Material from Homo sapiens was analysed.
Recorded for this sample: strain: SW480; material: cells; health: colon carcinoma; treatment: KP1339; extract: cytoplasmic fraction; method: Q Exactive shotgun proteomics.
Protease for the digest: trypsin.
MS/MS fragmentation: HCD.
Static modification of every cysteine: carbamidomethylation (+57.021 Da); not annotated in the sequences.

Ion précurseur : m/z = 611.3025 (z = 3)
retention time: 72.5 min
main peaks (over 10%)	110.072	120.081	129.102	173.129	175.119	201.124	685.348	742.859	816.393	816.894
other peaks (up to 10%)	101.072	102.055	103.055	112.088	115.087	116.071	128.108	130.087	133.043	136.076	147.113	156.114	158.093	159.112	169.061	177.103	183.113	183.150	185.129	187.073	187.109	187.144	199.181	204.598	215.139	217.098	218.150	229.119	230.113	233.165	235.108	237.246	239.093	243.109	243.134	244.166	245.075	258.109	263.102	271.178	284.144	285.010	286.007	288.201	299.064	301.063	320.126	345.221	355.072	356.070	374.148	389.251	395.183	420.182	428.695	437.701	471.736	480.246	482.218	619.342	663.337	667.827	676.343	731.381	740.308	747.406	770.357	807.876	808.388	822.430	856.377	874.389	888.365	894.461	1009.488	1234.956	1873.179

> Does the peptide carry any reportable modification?
No modifications to list.

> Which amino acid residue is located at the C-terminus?
R (arginine).

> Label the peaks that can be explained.
175.119: y1+ +R
288.201: y2+ +I
389.251: y3+ +T
619.342: y5+ +TE
747.406: y6+ +Q
894.461: y7+ +F
1009.488: y8+ +D
685.348: y11++ +GFR
742.859: y12++ +D
816.393: y13++ +F
201.124: b2+ +SI
158.093: y1-NH3+
271.178: y2-NH3+
676.343: y11-H2O++
807.876: y13-NH3++
183.113: b2-H2O+
173.129: a2+
187.144: int TI-CO
215.139: int TI
230.113: int QT
235.108: int FD-CO
263.102: int FD
320.126: int FDG
101.072: Imm-Q
102.055: Imm-E
112.088: Imm-R-NH3
120.081: Imm-F
816.894: y13++ isotope

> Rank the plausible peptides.
SIFDGFRDFQTETIR (0.99)